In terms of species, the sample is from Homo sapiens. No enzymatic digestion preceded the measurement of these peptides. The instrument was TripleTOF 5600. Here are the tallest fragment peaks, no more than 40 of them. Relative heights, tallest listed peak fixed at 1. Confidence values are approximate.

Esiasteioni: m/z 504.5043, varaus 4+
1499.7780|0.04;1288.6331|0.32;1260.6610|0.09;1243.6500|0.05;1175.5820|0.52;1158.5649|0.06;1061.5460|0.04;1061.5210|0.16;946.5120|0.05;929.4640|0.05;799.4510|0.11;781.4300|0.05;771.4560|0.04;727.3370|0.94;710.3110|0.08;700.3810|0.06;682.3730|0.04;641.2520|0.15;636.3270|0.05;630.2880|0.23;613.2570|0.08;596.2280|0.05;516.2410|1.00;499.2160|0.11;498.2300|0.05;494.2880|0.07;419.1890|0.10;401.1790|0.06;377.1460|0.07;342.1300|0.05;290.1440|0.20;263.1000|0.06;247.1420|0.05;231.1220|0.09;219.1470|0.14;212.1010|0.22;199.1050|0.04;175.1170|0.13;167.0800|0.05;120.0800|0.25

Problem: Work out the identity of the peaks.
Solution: 120.08 [immonium F], 175.12 [y1], 212.10 [internal PN], 219.15 [a2], 247.14 [b2], 263.10 [internal FD], 290.14 [y2], 342.13 [internal PED], 377.15 [internal FDN], 401.18 [y3-H2O], 419.19 [y3], 494.29 [b4-H2O], 498.23 [y4-H2O], 499.22 [y4-NH3], 516.24 [y4], 613.26 [y5-NH3], 630.29 [y5], 636.33 [b11-NH3^2], 682.37 [b6-H2O], 700.38 [b6], 710.31 [y6-NH3], 727.34 [y6], 771.46 [a7], 781.43 [b7-H2O], 799.45 [b7], 929.46 [b8-NH3], 946.51 [b8], 1061.55 [b9], 1158.56 [b10-NH3], 1175.58 [b10], 1260.66 [a11], 1288.63 [b11], 1499.78 [b13]

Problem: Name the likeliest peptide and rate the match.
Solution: {"FVKHSTVFDNLPNPEDR": 0.99}

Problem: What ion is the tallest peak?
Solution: Ion: y4. m/z: 516.2410. Corresponds to the last 4 residues (PEDR), charge 1+.

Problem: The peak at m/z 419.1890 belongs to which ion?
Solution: The signal at m/z 419.1890 corresponds to y3, namely the last 3 residues (EDR), charge 1+.

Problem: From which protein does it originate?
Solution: Serotransferrin (TF, Q29443, Bos taurus), residues 227 to 243.

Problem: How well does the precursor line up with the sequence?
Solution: Referenced to the computed m/z of 504.5050, the error is -1.4 ppm.